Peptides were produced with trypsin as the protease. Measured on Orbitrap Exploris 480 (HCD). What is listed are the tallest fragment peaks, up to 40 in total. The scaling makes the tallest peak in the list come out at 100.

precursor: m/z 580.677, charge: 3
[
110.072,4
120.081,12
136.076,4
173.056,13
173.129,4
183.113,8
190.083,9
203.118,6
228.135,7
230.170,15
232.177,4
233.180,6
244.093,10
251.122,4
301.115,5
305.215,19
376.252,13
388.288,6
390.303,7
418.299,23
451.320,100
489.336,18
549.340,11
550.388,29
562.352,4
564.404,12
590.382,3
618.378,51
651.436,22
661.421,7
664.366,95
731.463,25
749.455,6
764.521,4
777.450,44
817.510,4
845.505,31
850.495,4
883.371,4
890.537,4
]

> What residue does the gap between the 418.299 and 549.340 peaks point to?
The spacing comes out at 131.041. That corresponds to methionine (M), residue mass 131.040.

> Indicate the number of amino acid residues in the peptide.
Length: 10 residues.

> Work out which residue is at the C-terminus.
Lysine, written K.

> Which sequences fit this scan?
{"(+304.21)-IMDLLGDQVK(+304.21)": "99%"}

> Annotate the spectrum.
451.320: y1 | 664.366: b3 | 777.450: b4 | 550.388: y2 | 418.299: b1 | 305.215: tag ion | 173.056: GD internal | 549.340: b2 | 244.093: DQ internal | 228.135: QV internal | 661.421: y3-NH3 | 390.303: a1 | 749.455: a4 | 301.115: GDQ internal | 850.495: y5 | 890.537: b5